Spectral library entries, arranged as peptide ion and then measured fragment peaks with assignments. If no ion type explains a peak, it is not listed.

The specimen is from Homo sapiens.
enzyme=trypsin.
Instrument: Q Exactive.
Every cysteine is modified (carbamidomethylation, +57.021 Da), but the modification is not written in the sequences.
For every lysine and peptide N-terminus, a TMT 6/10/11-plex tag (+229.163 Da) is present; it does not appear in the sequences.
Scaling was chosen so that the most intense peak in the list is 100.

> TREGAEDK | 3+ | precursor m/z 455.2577
112.087 = 8 (imm. R-NH3);
230.170 = 96 (intact tag);
244.163 = 11 (b2 2+);
300.171 = 7 (b3-NH3 2+);
331.218 = 11 (b1);
376.275 = 100 (y1);
437.235 = 17 (b6 2+);
470.292 = 24 (b2-NH3);
491.302 = 39 (y2);
494.748 = 32 (b7 2+);
599.334 = 22 (b3-NH3);
602.335 = 12 (y3-H2O);
620.344 = 22 (y3);
656.355 = 46 (b4-NH3);
691.384 = 7 (y4);
727.393 = 19 (b5-NH3);
748.401 = 13 (y5);
877.449 = 6 (y6);
971.464 = 6 (b7-NH3);
988.492 = 8 (b7)
How sure: confident, 99%

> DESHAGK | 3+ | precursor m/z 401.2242
110.071 = 100 (imm. H);
181.108 = 1 (internal HA-CO);
197.103 = 3 (internal SH-CO);
209.103 = 2 (internal HA);
225.098 = 3 (internal SH);
230.170 = 18 (intact tag);
321.201 = 1 (y4 2+);
340.664 = 1 (b4-H2O 2+);
345.197 = 21 (b1);
349.669 = 2 (b4 2+);
376.275 = 6 (y1);
433.296 = 31 (y2);
446.244 = 16 (a2);
474.239 = 33 (b2);
504.333 = 28 (y3);
533.276 = 21 (a3);
543.260 = 10 (b3-H2O);
561.271 = 35 (b3);
641.393 = 1 (y4);
670.336 = 2 (a4);
698.330 = 1 (b4)
How sure: confident, 99%